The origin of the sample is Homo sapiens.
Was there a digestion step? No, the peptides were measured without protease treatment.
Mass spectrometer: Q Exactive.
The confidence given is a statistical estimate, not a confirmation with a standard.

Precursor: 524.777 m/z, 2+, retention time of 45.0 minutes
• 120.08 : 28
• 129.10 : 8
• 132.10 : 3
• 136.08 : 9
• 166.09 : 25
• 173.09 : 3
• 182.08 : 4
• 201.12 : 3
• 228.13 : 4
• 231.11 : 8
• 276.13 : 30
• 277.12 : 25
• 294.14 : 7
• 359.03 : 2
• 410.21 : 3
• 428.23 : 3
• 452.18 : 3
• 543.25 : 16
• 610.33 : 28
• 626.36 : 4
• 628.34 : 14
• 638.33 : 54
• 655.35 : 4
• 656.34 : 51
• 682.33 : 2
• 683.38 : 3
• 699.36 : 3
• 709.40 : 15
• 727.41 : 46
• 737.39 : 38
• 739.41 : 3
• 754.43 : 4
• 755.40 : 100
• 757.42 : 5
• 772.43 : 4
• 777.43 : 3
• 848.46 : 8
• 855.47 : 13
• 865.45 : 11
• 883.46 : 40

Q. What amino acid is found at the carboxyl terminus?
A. F (phenylalanine).

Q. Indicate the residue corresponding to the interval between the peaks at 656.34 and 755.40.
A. A difference of 99.06 is observed; it matches valine (V), residue mass 99.07.

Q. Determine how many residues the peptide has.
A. Its length is 9 residues.

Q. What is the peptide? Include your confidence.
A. EAARDIVQF
Probability correct: 99%

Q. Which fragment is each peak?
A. y1 = 166.09; y2 = 294.14; y6 = 777.43; y7 = 848.46; b4 = 428.23; b5 = 543.25; b6 = 656.34; b7 = 755.40; b8 = 883.46; y2-H2O = 276.13; y2-NH3 = 277.12; b4-H2O = 410.21; b6-H2O = 638.33; b7-H2O = 737.39; b8-H2O = 865.45; a2 = 173.09; a6 = 628.34; a7 = 727.41; a8 = 855.47; int(VQ) = 228.13; Imm-F = 120.08

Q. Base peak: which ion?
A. Ion b7 is the peak at m/z 755.40: the first 7 residues (EAARDIV), charge 1+.

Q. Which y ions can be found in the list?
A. y1, y2, y6 and y7.

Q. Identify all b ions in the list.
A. b4, b5, b6, b7 and b8.

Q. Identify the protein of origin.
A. Copine-2 (CPNE2, Q96FN4), residues 497 to 505.